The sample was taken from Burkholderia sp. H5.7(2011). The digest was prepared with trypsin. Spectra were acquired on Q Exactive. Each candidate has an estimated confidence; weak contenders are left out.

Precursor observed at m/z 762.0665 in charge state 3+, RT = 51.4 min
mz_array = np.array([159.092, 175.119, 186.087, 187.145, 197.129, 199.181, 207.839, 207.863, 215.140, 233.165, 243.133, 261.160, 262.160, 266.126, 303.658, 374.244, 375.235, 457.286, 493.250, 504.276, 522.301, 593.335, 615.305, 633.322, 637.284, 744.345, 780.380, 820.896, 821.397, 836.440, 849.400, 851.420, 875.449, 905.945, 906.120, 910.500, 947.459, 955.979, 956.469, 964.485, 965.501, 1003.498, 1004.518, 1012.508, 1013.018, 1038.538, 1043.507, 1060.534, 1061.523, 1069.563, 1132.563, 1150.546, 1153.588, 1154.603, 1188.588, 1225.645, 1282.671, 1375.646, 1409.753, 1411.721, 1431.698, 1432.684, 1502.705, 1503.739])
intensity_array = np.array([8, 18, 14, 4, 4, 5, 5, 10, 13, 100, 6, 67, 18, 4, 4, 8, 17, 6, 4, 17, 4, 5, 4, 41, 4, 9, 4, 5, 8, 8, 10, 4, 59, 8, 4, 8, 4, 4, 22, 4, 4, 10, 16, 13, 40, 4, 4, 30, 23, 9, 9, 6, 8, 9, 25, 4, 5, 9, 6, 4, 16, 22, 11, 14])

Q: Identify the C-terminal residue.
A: Arginine, written R.

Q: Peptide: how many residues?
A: It has 21 residues.

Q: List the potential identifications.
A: FLLTLGHAGWGAGQLEEEISR
Est. probability: 0.99

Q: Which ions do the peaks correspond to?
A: imm W (159.09), y1 (175.12), int GQ (186.09), int LT-CO (187.15), int LT-H2O (197.13), int LT (215.14), a2 (233.17), int LE (243.13), b2 (261.16), int GHA (266.13), b3 (374.24), y3 (375.24), b4-H2O (457.29), y8-H2O++ (493.25), y4 (504.28), y5-H2O (615.31), y5 (633.32), y6-H2O (744.35), y7 (875.45), b9 (910.50), y18-NH3++ (947.46), y18++ (955.98), y8 (1003.50), y19++ (1012.51), y9-NH3 (1043.51), y9 (1060.53), y11 (1188.59), b14 (1409.75), y13 (1431.70), y14 (1502.71)

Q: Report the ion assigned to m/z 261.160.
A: The peak at m/z 261.160 is the ion b2, which here means the first 2 residues (FL), charge 1+.

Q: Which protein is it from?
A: UPF0301 protein C5615_33065 (C5615_33065, A0A095EVD6, Burkholderia cepacia), residues 129 to 149 (other genes whose proteins hold it: 5).

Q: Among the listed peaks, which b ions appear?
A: b2, b3, b9 and b14.

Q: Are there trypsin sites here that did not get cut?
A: None present.